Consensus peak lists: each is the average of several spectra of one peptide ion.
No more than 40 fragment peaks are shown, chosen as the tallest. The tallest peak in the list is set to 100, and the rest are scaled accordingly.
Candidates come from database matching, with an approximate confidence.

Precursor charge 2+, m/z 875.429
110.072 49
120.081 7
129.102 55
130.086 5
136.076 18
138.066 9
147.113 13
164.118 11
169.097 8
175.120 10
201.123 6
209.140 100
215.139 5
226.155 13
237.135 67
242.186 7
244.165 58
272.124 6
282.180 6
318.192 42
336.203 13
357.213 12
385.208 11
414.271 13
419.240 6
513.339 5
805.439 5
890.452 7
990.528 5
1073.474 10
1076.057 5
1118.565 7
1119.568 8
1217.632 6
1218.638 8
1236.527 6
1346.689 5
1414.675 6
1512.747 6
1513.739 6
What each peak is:
ion	m/z
y1+	147.113
y2+	244.165
y4+	414.271
y5+	513.339
y7+	805.439
b2+	237.135
b3+	336.203
y1-H2O+	129.102
y1-NH3+	130.086
y2-H2O+	226.155
b3-H2O+	318.192
b4-H2O+	419.240
a2+	209.140
internal-VT	201.123
imm(H)	110.072
imm(F)	120.081
imm(Y)	136.076
Rank 1: HVVTFN[+0.9840]MDEYVGLPK (prob. 99%)
Modifications: deamidation on N6 | Matched intensity: 74% | Backbone bonds with an ion: 7 of 14 | Protein match: Glucosamine-6-phosphate deaminase (nagB, P0A759) | Position in protein: 65-79

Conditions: Sample source (organism): Escherichia coli. Precursor fragmentation: HCD.